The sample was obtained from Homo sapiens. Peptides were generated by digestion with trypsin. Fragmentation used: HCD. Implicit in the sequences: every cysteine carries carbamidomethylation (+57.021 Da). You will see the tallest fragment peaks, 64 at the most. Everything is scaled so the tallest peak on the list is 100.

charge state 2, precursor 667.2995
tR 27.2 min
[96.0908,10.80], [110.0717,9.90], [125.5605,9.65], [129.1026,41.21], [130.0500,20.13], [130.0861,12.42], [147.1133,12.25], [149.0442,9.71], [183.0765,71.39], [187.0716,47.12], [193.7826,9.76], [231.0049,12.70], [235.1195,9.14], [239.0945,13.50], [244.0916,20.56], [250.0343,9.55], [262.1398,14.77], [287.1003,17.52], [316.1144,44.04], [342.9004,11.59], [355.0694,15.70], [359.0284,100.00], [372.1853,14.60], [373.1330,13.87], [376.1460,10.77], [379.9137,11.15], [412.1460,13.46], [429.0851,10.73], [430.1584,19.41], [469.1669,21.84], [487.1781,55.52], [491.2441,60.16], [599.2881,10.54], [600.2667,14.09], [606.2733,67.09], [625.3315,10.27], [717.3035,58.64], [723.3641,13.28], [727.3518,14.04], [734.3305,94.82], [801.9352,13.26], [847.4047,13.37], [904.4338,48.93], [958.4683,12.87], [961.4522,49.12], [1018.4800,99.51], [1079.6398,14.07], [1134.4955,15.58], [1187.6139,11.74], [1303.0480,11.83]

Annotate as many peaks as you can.
y1 +K	147.1133
y2 +D	262.1398
y4 +TQ	491.2441
y5 +D	606.2733
y6 +Q	734.3305
y7 +I	847.4047
y8 +G	904.4338
y9 +G	961.4522
y10 +G	1018.4800
b1 +(+42.01)-S	130.0500
b3 +AD	316.1144
b4 +G	373.1330
b5 +G	430.1584
b6 +G	487.1781
b7 +I	600.2667
y1-H2O	129.1026
y1-NH3	130.0861
y3-H2O	372.1853
y6-NH3	717.3035
b2-H2O	183.0765
b5-H2O	412.1460
b6-H2O	469.1669
int(AD)	187.0716
int(QD)	244.0916
int(DGGG)	287.1003

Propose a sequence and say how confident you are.
(+42.01)-SADGGGIQDTQDK [99%]

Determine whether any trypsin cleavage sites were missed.
The peptide contains none.

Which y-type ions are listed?
y1, y2, y4, y5, y6, y7, y8, y9 and y10.

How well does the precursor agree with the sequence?
From the calculated m/z, 667.2970, an error of +3.8 ppm follows.